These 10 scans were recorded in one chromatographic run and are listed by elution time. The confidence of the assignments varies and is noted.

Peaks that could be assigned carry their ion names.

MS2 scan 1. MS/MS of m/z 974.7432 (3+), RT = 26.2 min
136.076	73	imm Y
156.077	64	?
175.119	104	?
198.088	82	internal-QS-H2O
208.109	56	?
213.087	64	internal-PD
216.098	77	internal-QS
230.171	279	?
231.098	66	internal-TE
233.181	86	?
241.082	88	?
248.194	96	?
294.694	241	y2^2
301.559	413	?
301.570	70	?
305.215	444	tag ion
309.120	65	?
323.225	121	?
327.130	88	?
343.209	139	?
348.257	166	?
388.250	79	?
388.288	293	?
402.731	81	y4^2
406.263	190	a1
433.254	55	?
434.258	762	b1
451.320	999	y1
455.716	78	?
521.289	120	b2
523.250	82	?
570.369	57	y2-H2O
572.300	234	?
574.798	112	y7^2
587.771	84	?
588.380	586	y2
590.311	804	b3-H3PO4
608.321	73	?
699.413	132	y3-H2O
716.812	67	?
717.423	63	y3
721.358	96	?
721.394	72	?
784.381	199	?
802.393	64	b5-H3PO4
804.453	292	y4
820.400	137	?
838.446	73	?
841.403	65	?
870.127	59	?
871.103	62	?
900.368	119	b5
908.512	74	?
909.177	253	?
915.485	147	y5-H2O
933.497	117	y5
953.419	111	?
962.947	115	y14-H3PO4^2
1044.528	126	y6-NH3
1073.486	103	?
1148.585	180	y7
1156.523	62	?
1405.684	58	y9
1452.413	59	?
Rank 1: [+304.2071]-ESS[+79.9663]PDGS[+79.9663]YTEEQSQESEHK[+304.2071]
Match confidence: about even
Other candidates: [+304.2071]-ESSPDGS[+79.9663]Y[+79.9663]TEEQSQESEHK[+304.2071] [less likely]; [+304.2071]-ESS[+79.9663]PDGSYT[+79.9663]EEQSQESEHK[+304.2071] [less likely]; [+304.2071]-ESSPDGS[+79.9663]YT[+79.9663]EEQSQESEHK[+304.2071] [less likely]
Protein: Isoform 3 of Formin-binding protein 1 (Fnbp1, Q80TY0-3)
Observed mass: 2921.208 Da

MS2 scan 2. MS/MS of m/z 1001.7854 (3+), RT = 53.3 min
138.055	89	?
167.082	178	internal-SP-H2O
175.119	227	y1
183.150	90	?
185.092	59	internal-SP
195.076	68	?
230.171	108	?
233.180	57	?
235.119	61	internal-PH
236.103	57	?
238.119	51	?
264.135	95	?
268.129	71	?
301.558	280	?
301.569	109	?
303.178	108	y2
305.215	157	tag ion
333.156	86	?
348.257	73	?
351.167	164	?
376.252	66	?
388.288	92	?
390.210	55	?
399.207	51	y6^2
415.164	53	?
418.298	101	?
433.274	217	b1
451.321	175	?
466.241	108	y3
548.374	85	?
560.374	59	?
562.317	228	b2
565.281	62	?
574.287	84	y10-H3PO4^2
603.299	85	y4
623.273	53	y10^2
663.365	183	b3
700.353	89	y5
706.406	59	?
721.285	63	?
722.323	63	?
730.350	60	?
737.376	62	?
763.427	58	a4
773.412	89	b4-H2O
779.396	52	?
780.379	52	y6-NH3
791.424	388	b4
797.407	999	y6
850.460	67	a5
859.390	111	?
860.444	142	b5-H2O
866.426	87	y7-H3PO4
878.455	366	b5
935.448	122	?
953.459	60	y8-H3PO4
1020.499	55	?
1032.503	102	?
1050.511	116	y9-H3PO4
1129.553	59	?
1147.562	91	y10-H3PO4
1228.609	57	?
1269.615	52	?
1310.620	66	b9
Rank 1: [+304.2071]-QETQSPTM[+15.9949]SPLAS[+79.9663]PPSS[+79.9663]PPHYQR
Match confidence: highly likely
Calculated monoisotopic mass: 3002.3207 Da
Intensity explained: 59%
Protein: RalBP1-associated Eps domain-containing protein 2 (Reps2, Q80XA6)
Observed mass: 3002.334 Da
Order taken from the database: P6-S9, P10-S13, P14-S17

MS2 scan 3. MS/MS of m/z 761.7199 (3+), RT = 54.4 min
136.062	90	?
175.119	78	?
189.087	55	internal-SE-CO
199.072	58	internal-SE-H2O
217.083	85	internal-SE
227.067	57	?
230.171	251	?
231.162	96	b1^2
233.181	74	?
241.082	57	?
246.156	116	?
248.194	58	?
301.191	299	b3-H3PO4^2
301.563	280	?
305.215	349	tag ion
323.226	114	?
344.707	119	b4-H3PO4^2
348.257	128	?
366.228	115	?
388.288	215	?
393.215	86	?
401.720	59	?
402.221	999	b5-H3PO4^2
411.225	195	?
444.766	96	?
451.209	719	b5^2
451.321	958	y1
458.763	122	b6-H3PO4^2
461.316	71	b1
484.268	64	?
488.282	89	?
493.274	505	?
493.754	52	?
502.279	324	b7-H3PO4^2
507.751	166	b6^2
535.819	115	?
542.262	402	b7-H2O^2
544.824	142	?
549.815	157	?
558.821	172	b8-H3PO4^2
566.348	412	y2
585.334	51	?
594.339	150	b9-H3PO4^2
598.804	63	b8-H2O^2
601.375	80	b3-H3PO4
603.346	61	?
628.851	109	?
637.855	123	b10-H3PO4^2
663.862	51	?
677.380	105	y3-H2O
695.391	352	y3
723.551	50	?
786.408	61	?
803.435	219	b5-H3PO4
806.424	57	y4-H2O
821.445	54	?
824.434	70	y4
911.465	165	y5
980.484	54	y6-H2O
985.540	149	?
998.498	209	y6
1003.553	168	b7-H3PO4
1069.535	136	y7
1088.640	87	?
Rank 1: [+304.2071]-RAS[+79.9663]SDLSIASSEEDK[+304.2071]
Match confidence: highly likely
Calculated monoisotopic mass: 2282.1288 Da
Intensity explained: 66%
Protein: STE20-like serine/threonine-protein kinase (Slk, O54988)
Observed mass: 2282.138 Da
Order taken from the database: A2-D5, S7-I8

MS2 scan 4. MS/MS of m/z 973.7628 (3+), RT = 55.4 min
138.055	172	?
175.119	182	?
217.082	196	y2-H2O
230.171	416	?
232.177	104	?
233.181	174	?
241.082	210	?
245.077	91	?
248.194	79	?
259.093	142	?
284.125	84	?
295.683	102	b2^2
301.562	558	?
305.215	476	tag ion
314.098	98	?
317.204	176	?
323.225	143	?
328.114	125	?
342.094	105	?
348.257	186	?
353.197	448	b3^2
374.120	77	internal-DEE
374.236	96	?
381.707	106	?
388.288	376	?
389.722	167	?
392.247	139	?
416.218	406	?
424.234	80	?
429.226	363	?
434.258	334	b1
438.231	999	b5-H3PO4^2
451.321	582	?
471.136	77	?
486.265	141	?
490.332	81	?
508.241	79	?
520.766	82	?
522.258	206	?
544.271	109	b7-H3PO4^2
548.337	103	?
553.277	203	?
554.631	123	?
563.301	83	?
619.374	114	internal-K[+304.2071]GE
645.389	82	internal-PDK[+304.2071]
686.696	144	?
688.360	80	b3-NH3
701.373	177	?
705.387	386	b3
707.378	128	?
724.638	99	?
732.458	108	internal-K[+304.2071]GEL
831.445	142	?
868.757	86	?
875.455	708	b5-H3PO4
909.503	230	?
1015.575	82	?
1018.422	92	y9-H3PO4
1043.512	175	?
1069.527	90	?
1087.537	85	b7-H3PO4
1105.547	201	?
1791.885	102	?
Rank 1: [+304.2071]-ERDTS[+79.9663]PDK[+304.2071]GELVS[+79.9663]DEEEDT
Match confidence: highly likely
Calculated monoisotopic mass: 2918.2604 Da
Intensity explained: 35%
Protein: TBC1 domain family member 2B (Tbc1d2b, Q3U0J8)
Observed mass: 2918.267 Da
Order taken from the database: T4-T19

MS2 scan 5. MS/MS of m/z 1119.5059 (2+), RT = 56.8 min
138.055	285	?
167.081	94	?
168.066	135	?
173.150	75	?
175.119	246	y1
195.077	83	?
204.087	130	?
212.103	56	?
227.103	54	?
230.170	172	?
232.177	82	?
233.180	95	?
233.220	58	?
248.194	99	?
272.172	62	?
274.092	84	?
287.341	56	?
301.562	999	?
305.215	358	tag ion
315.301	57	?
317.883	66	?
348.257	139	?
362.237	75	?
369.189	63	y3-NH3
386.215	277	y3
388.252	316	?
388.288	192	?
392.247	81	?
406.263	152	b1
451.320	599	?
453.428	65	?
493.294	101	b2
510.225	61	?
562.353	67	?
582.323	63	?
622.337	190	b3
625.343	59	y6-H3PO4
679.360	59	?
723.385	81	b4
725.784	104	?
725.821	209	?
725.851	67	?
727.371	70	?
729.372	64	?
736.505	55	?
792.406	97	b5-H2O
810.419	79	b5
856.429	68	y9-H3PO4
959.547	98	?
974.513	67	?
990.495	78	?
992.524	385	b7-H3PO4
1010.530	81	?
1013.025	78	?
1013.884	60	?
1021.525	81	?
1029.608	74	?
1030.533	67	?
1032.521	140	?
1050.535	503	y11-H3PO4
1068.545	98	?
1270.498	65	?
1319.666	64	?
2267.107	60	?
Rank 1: [+304.2071]-TSETSIS[+79.9663]PPGSSIGS[+79.9663]PNR
Match confidence: highly likely
Calculated monoisotopic mass: 2236.9939 Da
Intensity explained: 30%
Protein: Actin-binding LIM protein 3 (Ablim3, Q69ZX8)
Observed mass: 2236.997 Da
Order taken from the database: I6-S15, P16-N17

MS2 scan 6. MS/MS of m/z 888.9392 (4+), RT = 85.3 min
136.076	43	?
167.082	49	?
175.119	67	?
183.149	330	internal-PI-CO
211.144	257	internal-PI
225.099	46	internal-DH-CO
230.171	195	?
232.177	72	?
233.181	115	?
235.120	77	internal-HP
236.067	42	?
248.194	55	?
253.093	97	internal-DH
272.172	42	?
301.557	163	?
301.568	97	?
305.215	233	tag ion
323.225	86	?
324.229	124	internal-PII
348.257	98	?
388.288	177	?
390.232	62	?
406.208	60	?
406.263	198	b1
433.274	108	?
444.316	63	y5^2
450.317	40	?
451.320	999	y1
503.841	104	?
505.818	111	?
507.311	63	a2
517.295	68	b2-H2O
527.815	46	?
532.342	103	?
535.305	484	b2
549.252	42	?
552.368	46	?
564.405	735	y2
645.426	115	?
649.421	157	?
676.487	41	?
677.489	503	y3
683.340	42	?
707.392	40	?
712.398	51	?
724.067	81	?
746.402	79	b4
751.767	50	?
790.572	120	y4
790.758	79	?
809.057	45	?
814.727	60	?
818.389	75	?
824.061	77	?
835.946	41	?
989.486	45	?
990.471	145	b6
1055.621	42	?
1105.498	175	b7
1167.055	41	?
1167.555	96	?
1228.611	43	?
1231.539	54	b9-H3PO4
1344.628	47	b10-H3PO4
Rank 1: [+304.2071]-TEPNEDDGS[+79.9663]IK[+304.2071]S[+79.9663]QEDDHPIIIK[+304.2071]
Match confidence: almost certain
Calculated monoisotopic mass: 3551.7255 Da
Intensity explained: 60%
Protein: Biorientation of chromosomes in cell division protein 1-like 1 (Bod1l, E9Q6J5)
Observed mass: 3551.728 Da
Order taken from the database: P3-N4, E5-D6, G8-H17

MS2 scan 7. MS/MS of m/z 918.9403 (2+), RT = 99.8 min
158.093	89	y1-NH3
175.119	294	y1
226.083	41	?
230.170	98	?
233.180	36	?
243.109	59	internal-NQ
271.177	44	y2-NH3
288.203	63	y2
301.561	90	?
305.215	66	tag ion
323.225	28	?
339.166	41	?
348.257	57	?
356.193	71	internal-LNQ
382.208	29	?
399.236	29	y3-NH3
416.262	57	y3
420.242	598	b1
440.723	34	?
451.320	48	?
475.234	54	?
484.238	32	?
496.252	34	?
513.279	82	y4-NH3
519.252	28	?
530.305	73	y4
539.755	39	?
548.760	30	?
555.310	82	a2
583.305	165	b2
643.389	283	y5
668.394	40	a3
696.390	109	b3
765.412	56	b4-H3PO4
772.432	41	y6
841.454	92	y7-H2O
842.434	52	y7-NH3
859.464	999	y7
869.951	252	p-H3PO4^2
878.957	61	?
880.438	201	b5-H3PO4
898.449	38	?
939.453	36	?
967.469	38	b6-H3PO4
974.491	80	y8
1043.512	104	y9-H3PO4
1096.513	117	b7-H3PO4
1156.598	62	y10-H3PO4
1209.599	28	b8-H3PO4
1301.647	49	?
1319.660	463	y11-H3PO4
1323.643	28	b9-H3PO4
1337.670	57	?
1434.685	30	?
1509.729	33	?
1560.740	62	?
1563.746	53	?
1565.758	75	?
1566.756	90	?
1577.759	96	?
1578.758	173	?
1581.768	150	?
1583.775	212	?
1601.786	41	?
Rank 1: [+304.2071]-DYLS[+79.9663]DSELNQLR
Match confidence: almost certain
Calculated monoisotopic mass: 1835.8627 Da
Intensity explained: 71%
Protein: Protein bassoon (Bsn, O88737)
Observed mass: 1835.866 Da
Order taken from the database: none

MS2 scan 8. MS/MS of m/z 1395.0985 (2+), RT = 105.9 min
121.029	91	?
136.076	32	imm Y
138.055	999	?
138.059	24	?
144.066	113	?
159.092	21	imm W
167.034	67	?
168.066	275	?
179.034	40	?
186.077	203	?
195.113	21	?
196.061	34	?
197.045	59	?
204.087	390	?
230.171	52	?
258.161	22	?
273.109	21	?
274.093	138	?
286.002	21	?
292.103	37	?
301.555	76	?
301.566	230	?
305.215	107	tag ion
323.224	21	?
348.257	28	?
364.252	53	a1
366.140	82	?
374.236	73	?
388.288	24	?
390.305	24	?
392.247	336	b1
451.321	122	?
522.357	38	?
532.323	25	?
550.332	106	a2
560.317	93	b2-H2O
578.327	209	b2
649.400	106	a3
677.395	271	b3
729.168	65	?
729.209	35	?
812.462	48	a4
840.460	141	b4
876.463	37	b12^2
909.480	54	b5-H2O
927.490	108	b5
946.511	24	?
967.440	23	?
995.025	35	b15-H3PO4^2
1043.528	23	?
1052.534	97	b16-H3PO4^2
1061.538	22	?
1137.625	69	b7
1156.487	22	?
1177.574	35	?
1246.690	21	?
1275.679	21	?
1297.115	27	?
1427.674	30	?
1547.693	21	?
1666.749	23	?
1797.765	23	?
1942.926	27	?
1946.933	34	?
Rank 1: [+304.2071]-SWVYSPLHYSARPAS[+79.9663]DGES[+79.9663]DT
Match confidence: more likely than not
Other candidates: [+304.2071]-SWVYSPLHYS[+79.9663]ARPASDGES[+79.9663]DT [less likely]
Protein: Phosphatidylinositol 4-phosphate 5-kinase type-1 gamma (Pip5k1c, O70161)
Observed mass: 2788.182 Da

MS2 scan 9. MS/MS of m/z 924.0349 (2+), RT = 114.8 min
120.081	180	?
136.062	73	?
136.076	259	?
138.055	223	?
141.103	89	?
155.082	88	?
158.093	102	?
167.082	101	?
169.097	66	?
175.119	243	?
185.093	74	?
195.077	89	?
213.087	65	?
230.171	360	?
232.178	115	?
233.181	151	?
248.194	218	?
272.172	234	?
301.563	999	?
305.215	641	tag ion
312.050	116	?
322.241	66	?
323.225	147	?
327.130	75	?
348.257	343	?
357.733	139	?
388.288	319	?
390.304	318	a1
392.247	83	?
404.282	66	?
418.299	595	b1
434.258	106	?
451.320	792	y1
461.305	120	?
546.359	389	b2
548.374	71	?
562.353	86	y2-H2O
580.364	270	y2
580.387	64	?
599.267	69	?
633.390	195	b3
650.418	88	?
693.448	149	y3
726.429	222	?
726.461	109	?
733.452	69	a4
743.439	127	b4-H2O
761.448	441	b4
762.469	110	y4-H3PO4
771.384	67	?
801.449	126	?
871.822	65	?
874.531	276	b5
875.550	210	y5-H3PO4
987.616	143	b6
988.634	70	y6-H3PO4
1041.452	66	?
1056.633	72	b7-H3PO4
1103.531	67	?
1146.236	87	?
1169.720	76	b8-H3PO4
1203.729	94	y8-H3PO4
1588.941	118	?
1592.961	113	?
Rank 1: [+304.2071]-LQSQLLS[+79.9663]IEK[+304.2071]
Match confidence: highly likely
Other candidates: [+304.2071]-LQSQLLS[+79.9663]LEK[+304.2071] [less likely]
Calculated monoisotopic mass: 1846.0462 Da
Intensity explained: 44%
Observed mass: 1846.055 Da
Order taken from the database: none

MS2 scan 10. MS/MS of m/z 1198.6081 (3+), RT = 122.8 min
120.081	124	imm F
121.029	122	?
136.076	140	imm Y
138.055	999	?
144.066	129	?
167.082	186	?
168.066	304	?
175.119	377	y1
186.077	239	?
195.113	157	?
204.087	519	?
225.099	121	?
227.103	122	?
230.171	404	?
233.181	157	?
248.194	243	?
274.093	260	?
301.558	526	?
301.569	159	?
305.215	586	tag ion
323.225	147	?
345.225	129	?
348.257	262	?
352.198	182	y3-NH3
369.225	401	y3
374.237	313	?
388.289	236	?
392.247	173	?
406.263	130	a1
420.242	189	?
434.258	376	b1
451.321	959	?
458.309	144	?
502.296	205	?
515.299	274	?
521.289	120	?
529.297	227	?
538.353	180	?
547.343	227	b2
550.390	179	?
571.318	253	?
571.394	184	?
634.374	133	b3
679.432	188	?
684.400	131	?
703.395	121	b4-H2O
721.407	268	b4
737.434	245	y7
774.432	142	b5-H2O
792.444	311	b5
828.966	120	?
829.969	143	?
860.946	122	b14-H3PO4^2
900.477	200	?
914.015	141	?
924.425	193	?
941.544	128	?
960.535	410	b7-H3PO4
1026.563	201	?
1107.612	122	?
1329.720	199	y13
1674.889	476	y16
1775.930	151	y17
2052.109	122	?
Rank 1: [+304.2071]-ELSSAVS[+79.9663]PPNLHSDTPTFSYASLAGPTIPPR
Match confidence: highly likely
Calculated monoisotopic mass: 3592.7775 Da
Intensity explained: 33%
Protein: Microtubule-associated protein 1A (Map1a, Q9QYR6)
Observed mass: 3592.802 Da
Order taken from the database: V6-D14, P16-F18, S19-A24, G25-I28

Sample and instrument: Sample origin: Mus musculus. Sample details: material: brain. Proteolysis: trypsin. Fragmentation was carried out by HCD, with Q Exactive HF as the instrument.